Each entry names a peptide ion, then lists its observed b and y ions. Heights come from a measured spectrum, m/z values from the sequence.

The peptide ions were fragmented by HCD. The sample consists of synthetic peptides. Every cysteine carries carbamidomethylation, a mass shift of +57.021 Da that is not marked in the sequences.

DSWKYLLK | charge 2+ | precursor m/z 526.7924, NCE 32
147.11	999	y1
203.07	180	b2
260.20	450	y2
332.72	10	y5^2
373.28	170	y3
389.15	80	b3
425.76	490	y6^2
469.28	739	y7^2
517.24	130	b4
536.34	679	y4
664.44	759	y5
680.30	310	b5
793.39	450	b6
850.52	340	y6
906.47	140	b7
937.55	30	y7

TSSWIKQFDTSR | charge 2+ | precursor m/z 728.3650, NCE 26
363.20	428	y3
462.20	285	b4
575.28	143	b5
590.81	285	y9^2
625.29	285	y5
634.33	571	y10^2
677.84	143	y11^2
753.35	571	y6
881.45	999	y7
994.53	428	y8
1093.53	143	b9

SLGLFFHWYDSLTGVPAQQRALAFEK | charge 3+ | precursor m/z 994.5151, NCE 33
147.11	170	y1
201.12	150	b2
258.14	370	b3
276.16	90	y2
371.23	70	b4
423.22	90	y3
494.26	90	y4
518.30	40	b5
607.34	20	y5
629.85	350	y11^2
633.80	20	b10^2
665.37	20	b6
677.32	40	b11^2
678.38	20	y6
679.38	20	y12^2
707.89	20	y13^2
758.42	40	y14^2
784.38	60	b13^2
802.42	130	b7
834.48	30	y7
858.48	40	y16^2
915.99	20	y17^2
962.54	60	y8
988.50	130	b8
1090.60	80	y9
1151.57	90	b9
1152.58	40	b20^2
1159.09	60	y20^2
1161.64	90	y10
1232.62	20	y21^2
1258.69	999	y11
1266.59	120	b10
1280.16	20	b23^2
1306.16	20	y22^2
1353.63	120	b11
1357.76	20	y12
1391.21	30	y24^2
1414.78	110	y13
1466.71	30	b12
1515.83	80	y14
1624.78	50	b14
1723.85	40	b15

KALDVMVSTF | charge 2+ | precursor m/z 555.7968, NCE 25
166.09	999	y1
267.13	409	y2
354.17	136	y3
379.22	68	b7^2
422.73	45	b8^2
428.25	68	b4
527.32	204	b5
584.27	45	y5
658.36	295	b6
757.43	568	b7
844.46	318	b8
945.51	454	b9

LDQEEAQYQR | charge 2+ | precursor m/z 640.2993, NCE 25
175.12	370	y1
229.12	420	b2
303.18	410	y2
357.18	509	b3
397.69	20	y6^2
466.24	859	y3
486.22	340	b4
526.24	759	y8^2
583.76	170	y9^2
594.30	639	y4
615.26	210	b5
665.34	999	y5
686.30	120	b6
794.38	829	y6
814.36	90	b7
923.42	669	y7
977.42	50	b8
1051.48	200	y8
1105.48	30	b9
1166.51	170	y9

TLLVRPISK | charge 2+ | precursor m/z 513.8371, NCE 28
147.11	110	y1
215.14	729	b2
234.14	180	y2
328.22	160	b3
406.77	400	y7^2
427.29	20	b4
444.28	90	y4
463.31	260	y8^2
583.39	80	b5
600.38	180	y5
699.45	430	y6
793.53	120	b7
812.54	999	y7
880.56	100	b8
925.62	30	y8

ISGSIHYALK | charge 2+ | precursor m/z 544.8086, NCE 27
147.11	140	y1
201.12	300	b2
258.14	10	b3
260.20	60	y2
331.23	60	y3
345.18	60	b4
372.72	20	y6^2
416.24	30	y7^2
444.75	400	y8^2
458.26	20	b5
488.27	999	y9^2
494.30	120	y4
595.32	50	b6
631.36	210	y5
744.44	100	y6
758.38	40	b7
829.42	130	b8
831.47	80	y7
888.49	599	y8
942.50	100	b9
975.53	739	y9

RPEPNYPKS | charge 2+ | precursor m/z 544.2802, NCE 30
106.05	20	y1
234.14	40	y2
254.16	80	b2
297.65	30	b5^2
331.20	330	y3
379.19	80	b6^2
383.20	90	b3
427.71	30	b7^2
491.76	60	b8^2
494.26	30	y4
594.30	300	b5
705.36	40	y6
757.36	999	b6
931.45	30	y8

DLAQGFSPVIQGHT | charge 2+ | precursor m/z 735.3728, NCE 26
229.12	480	b2
257.12	70	y2
300.16	320	b3
314.15	130	y3
376.21	60	y7^2
428.21	130	b4
442.20	240	y4
485.24	150	b5
555.29	180	y5
585.80	240	y11^2
621.32	180	y12^2
632.30	120	b6
654.36	40	y6
719.34	90	b7
751.41	689	y7
838.44	749	y8
915.46	40	b9
985.51	310	y9
1028.54	20	b10
1042.53	999	y10
1156.60	10	b11
1170.59	110	y11
1241.63	60	y12

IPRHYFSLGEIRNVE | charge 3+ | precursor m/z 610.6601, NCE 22
148.06	353	y1
247.13	59	y2
334.19	147	b5^2
407.72	558	b6^2
408.71	59	y7^2
451.24	676	b7^2
465.26	147	y8^2
504.30	118	b4
507.78	999	b8^2
508.77	147	y9^2
517.27	147	y4
536.29	323	b9^2
582.31	29	y10^2
600.81	500	b10^2
630.36	264	y5
657.35	118	b11^2
663.84	29	y11^2
667.37	118	b5
735.40	59	b12^2
759.40	176	y6
792.43	147	b13^2
810.42	59	y13^2
814.44	59	b6
816.42	911	y7
841.96	323	b14^2
858.94	176	y14^2
901.47	88	b7
929.51	147	y8
1016.54	294	y9

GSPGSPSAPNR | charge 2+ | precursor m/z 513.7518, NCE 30
145.06	20	b2
242.11	210	b3
299.14	20	b4
321.17	100	y6^2
364.69	50	y7^2
386.17	60	b5
386.21	60	y3
441.73	999	y9^2
457.25	30	y4
485.24	20	y10^2
544.28	50	y5
641.34	639	y6
728.37	120	y7
785.39	190	y8
882.44	60	y9

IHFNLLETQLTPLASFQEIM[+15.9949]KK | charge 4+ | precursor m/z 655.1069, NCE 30
147.11	43	y1
251.15	161	b2
268.17	11	y4^2
275.21	43	y2
313.18	21	b5^2
369.72	43	b6^2
398.22	64	b3
422.24	54	y3
434.24	43	b7^2
436.57	75	y11^3
470.25	64	y7^2
484.76	75	b8^2
512.26	204	b4
513.77	21	y8^2
535.33	43	y4
548.79	32	b9^2
549.29	107	y9^2
584.32	11	y15^3
605.33	21	b10^2
605.83	75	y10^2
625.35	709	b5
654.36	999	y11^2
655.86	236	b11^2
664.37	64	y5
704.88	623	y12^2
738.43	333	b6
761.42	419	y13^2
792.43	75	y6
825.45	97	y14^2
835.45	21	y21^3
867.47	376	b7
875.97	150	y15^2
939.50	64	y7
940.50	107	y16^2
968.52	32	b8
1026.53	118	y8
1096.58	86	b9
1097.57	161	y9
1098.59	107	b19^2
1210.65	32	y10
1307.70	161	y11
1310.71	21	b11
1408.75	32	y12

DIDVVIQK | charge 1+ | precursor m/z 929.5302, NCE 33
147.11	50	y1
229.12	140	b2
275.17	240	y2
344.15	929	b3
388.26	360	y3
443.21	999	b4
487.32	200	y4
542.28	529	b5
586.39	90	y5
655.37	90	b6
701.42	20	y6
814.50	20	y7